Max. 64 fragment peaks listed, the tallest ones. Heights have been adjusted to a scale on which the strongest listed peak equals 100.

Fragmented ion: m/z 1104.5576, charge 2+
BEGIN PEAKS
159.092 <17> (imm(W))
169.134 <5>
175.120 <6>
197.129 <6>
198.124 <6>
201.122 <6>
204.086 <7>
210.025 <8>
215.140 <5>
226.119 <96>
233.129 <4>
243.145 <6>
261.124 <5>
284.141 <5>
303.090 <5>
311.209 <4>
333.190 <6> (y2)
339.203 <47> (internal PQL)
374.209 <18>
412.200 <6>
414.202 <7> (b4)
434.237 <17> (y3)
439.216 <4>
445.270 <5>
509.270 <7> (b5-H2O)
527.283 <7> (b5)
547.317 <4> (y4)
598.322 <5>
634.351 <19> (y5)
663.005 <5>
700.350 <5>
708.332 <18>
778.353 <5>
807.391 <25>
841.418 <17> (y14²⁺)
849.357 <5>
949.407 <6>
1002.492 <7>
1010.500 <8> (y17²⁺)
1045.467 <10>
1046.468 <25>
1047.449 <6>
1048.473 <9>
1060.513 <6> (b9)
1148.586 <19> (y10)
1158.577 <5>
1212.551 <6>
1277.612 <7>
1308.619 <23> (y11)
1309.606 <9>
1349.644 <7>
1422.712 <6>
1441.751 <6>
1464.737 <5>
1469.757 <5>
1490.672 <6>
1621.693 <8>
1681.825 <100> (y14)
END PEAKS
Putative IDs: {"STPQLPYLC[Carbamidomethyl]GEQTVSITWK": "99%"}
Molecular formula: C99H154N24O31S | Monoisotopic mass: 2207.0933 Da | Precursor mass error: +3.3 ppm | Explained intensity: 43% | Backbone bonds with an ion: 9 of 18 | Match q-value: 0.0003 | Neutral mass: 2207.101 Da | Stretches of unproven order: S1-T2, P3-Q4, P6-L8, G10-V14, W18-K19

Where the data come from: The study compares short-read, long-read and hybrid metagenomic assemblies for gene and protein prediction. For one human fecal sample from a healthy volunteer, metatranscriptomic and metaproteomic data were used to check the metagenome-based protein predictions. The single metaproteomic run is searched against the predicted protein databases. Sample details: organism: human gut metagenome; material: feces; clinical group: healthy; extract: protein fraction from sequential DNA/RNA/protein extraction, in-gel tryptic digest. Proteins were cut into peptides with trypsin. Note that the instrument was Q Exactive HF.